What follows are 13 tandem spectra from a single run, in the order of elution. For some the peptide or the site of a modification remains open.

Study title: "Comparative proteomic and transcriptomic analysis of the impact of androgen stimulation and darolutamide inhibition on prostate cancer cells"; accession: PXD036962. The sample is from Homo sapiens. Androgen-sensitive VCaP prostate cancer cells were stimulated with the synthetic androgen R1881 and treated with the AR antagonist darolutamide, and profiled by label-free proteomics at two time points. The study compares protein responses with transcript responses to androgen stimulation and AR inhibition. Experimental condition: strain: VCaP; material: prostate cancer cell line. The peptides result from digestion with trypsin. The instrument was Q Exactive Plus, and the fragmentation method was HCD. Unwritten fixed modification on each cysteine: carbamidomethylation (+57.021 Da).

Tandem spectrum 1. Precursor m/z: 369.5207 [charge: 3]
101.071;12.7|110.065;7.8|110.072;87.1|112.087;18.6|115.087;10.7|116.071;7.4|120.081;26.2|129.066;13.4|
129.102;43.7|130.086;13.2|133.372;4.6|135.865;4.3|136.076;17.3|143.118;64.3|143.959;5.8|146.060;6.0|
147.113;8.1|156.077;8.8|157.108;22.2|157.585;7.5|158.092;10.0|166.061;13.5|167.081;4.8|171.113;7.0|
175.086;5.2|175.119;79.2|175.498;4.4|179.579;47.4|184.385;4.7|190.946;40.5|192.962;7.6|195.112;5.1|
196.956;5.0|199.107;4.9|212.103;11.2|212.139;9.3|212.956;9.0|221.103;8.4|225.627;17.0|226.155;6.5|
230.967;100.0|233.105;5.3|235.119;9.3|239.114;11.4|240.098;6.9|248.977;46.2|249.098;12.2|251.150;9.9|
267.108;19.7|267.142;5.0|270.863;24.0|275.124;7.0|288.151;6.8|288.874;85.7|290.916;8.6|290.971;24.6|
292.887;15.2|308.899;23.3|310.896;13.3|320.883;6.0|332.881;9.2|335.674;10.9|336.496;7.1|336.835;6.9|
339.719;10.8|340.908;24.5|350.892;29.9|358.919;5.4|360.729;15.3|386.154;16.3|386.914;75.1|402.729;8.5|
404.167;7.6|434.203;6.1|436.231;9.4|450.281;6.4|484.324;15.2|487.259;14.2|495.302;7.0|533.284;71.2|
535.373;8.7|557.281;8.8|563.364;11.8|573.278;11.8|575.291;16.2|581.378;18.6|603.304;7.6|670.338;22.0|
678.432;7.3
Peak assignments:
110.072 → immonium H
112.087 → immonium R-NH3
120.081 → immonium F
143.118 → a2+
157.108 → y1-H2O+
158.092 → y1-NH3+
171.113 → b2+
175.119 → y1+
267.142 → y4++
335.674 → y5++
404.167 → internal-EHH
436.231 → y3+
533.284 → y4+
670.338 → y5+
Best candidate: GIEHHPNFR, 60%

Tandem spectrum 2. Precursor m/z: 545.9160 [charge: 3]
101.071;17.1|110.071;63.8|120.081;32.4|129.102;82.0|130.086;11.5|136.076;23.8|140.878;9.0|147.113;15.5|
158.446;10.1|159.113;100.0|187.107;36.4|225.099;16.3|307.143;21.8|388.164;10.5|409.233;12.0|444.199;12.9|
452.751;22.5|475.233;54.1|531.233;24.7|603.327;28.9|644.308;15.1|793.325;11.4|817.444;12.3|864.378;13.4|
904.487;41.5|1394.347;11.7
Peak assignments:
101.071 → immonium Q
110.071 → immonium H
120.081 → immonium F
129.102 → y1-H2O+
130.086 → y1-NH3+
136.076 → immonium Y
147.113 → y1+
307.143 → y2+
388.164 → b7-H2O++
444.199 → y3+
531.233 → y4+
793.325 → b7+
Best candidate: FYHSNSGAQLSHCK, 99%
Monoisotopic mass: 1634.7260 Da
Precursor mass error: +0.1 ppm

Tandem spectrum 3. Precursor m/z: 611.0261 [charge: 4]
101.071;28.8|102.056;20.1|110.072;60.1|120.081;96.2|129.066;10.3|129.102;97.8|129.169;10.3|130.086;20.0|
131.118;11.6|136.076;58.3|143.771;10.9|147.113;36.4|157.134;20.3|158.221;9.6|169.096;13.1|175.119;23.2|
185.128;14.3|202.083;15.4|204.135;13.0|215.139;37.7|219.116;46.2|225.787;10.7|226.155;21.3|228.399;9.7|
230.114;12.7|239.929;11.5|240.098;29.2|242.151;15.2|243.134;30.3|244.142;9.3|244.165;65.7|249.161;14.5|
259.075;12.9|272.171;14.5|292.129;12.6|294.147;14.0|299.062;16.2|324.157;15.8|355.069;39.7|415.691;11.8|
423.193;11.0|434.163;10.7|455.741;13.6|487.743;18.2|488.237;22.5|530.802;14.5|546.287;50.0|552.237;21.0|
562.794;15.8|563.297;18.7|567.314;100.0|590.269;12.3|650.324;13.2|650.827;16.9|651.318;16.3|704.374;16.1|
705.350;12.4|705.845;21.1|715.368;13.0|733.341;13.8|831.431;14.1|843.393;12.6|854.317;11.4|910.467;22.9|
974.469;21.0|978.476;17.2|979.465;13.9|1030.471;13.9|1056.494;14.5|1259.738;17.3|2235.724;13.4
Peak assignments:
101.071 → immonium Q
102.056 → immonium E
110.072 → immonium H
120.081 → immonium F
129.102 → y1-H2O+
130.086 → y1-NH3+
147.113 → y1+
215.139 → a2+
226.155 → y2-H2O+
243.134 → b2+
244.165 → y2+
324.157 → internal-PPE
563.297 → y10++
567.314 → y5+
650.324 → y12++
650.827 → y12++ 13C
704.374 → y6+
705.350 → y13-H2O++
705.845 → y13-NH3++
Best candidate: LEEM(ox)SNM(ox)FQSSGVQHHPPEPK, 90%
Monoisotopic mass: 2440.0787 Da
Precursor mass error: -1.4 ppm

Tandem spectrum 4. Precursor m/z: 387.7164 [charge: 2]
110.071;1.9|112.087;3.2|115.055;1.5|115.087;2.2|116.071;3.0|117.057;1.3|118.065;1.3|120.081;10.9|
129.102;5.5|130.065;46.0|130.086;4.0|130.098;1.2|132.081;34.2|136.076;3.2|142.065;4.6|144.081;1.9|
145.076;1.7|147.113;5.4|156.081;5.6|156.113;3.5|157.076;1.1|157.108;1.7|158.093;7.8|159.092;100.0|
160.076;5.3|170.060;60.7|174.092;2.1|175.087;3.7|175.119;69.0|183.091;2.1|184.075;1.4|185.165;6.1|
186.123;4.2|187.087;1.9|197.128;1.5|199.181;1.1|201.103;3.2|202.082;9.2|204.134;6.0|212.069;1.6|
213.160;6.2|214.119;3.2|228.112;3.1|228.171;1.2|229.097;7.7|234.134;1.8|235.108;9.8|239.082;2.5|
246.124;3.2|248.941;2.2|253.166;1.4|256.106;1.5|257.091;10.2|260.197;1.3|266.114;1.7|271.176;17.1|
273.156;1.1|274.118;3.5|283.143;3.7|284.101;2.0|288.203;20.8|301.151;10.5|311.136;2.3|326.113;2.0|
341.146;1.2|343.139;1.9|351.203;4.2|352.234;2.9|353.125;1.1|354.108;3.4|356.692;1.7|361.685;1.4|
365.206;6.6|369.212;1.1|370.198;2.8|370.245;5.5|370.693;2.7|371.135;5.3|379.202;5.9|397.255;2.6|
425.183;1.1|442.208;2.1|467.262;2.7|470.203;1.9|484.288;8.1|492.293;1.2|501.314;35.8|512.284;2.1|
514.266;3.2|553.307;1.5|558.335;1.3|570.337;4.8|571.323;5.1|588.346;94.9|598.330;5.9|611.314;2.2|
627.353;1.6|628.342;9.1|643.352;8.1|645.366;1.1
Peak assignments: none made
Best candidate: no confident match

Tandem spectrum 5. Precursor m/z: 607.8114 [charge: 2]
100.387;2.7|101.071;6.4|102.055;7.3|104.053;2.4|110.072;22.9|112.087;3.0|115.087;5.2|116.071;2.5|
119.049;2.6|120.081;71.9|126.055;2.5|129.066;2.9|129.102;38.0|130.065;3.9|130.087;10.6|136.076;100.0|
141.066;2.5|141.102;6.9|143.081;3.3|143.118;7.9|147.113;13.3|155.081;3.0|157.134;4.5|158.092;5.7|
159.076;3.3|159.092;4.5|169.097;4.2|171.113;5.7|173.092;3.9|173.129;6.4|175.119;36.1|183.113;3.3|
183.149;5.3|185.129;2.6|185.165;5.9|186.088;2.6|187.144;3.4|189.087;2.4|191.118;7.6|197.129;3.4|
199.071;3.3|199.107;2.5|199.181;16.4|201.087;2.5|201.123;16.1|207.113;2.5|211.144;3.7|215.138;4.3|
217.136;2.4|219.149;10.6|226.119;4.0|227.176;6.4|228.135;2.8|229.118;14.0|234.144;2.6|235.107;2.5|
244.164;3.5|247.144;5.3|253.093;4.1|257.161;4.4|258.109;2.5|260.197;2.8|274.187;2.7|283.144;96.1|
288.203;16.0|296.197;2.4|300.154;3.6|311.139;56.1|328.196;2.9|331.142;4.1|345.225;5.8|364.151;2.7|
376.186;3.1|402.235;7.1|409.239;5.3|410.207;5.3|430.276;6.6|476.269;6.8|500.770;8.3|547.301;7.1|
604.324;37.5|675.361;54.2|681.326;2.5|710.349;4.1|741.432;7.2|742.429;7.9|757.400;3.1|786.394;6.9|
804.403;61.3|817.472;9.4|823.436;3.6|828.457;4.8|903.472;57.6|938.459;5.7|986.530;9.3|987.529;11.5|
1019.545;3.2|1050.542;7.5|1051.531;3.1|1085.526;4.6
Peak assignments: none made
Best candidate: unidentified

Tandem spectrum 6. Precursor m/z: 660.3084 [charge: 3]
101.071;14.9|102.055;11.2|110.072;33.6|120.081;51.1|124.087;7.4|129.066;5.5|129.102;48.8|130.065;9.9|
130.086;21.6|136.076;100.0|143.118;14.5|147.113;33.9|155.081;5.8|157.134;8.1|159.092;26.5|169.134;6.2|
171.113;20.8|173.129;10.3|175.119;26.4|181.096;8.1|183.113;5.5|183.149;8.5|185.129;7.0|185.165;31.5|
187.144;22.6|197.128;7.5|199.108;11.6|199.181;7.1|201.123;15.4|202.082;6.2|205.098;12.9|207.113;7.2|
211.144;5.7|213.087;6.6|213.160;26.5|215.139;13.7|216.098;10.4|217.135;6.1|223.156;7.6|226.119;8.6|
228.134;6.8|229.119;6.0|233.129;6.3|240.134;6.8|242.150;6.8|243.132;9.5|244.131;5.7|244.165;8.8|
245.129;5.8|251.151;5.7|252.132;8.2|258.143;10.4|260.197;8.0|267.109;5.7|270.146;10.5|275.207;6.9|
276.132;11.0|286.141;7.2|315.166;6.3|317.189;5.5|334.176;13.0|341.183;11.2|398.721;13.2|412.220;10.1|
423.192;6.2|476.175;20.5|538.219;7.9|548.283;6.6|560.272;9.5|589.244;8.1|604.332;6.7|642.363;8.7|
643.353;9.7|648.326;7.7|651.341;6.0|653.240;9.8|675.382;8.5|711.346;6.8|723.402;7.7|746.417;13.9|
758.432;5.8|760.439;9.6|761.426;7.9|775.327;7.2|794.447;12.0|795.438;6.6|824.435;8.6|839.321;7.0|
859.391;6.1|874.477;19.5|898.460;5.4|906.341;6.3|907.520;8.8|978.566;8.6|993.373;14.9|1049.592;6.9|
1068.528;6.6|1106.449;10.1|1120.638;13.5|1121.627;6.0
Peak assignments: none made
Best candidate: unidentified

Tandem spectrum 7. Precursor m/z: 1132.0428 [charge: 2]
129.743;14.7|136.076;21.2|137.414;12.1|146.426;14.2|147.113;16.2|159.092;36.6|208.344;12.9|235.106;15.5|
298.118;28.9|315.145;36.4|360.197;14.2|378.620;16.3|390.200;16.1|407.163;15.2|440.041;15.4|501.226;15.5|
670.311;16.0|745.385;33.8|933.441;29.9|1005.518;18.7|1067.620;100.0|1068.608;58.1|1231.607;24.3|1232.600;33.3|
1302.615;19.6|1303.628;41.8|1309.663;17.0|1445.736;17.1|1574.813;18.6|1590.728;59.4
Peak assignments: none made
Best candidate: unassigned

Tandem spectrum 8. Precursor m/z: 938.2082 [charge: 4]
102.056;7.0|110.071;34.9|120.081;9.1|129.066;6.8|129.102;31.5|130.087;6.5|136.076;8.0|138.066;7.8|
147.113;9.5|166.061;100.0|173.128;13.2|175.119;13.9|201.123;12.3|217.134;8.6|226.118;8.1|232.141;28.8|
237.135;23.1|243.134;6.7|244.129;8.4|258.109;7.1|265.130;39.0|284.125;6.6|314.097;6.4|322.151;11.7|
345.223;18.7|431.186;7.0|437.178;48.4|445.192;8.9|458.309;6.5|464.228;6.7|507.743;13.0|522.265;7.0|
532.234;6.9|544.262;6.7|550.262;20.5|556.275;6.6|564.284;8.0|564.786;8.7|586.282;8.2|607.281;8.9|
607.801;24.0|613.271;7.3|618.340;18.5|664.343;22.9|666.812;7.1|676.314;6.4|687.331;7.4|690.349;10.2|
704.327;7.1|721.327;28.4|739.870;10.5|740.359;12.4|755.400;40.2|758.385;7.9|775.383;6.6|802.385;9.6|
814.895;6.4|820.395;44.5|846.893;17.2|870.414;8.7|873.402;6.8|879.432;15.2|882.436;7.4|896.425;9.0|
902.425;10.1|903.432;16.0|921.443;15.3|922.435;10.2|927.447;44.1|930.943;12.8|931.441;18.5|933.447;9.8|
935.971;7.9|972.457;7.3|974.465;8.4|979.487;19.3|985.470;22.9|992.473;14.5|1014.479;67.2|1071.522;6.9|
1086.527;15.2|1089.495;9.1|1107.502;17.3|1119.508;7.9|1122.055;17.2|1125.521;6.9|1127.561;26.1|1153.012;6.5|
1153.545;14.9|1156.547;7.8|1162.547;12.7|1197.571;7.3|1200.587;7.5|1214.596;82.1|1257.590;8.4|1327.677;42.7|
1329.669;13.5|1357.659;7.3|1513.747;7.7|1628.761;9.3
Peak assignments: none made
Best candidate: no peptide assigned

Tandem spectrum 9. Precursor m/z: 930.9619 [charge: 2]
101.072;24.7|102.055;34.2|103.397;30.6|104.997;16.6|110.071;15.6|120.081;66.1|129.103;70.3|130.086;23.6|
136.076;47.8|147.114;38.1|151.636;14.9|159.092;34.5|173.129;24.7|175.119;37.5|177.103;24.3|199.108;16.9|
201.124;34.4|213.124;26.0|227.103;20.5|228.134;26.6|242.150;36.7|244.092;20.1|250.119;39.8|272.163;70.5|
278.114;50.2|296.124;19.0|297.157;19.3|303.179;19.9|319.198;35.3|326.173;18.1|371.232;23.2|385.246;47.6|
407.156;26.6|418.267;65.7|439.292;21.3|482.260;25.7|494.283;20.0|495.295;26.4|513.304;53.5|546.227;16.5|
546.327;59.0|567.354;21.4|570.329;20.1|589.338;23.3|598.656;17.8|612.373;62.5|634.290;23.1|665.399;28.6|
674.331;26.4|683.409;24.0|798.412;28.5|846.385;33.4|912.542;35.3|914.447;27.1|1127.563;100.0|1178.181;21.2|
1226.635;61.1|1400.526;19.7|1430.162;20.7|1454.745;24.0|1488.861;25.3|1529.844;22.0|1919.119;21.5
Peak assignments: none made
Best candidate: no confident match

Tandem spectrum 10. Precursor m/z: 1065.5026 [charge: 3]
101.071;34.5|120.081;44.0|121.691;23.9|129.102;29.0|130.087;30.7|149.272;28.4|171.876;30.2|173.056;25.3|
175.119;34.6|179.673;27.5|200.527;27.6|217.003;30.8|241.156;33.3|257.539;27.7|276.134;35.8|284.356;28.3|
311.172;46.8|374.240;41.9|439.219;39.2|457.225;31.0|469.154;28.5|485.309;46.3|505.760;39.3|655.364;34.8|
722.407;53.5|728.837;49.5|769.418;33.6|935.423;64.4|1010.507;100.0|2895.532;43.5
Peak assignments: none made
Best candidate: unknown

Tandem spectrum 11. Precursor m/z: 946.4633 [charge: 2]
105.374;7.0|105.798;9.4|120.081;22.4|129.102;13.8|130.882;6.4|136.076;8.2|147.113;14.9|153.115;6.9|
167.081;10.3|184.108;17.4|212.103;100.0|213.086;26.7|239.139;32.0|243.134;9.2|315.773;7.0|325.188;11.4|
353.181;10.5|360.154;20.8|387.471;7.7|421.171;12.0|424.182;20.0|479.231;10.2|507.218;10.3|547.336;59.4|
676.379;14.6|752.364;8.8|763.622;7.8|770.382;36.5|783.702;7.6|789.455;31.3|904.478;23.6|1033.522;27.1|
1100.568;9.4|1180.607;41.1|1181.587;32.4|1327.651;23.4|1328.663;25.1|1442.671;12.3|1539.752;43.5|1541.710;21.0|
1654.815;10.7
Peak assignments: none made
Best candidate: none found

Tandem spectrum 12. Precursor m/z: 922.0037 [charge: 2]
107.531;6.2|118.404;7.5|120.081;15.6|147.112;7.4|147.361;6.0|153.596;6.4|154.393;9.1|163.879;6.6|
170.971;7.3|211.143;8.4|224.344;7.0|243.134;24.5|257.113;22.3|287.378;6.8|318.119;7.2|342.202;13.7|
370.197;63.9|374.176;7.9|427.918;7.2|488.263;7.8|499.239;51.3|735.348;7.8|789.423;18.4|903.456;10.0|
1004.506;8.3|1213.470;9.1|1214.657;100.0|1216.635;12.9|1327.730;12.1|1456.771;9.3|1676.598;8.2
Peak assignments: none made
Best candidate: unknown

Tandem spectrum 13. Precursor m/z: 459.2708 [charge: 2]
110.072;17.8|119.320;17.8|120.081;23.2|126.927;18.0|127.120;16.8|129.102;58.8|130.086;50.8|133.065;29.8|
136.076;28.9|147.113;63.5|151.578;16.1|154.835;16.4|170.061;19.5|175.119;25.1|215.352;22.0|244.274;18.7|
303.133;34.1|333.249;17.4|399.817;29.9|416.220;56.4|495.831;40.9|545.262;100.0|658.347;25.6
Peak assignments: none made
Best candidate: unassigned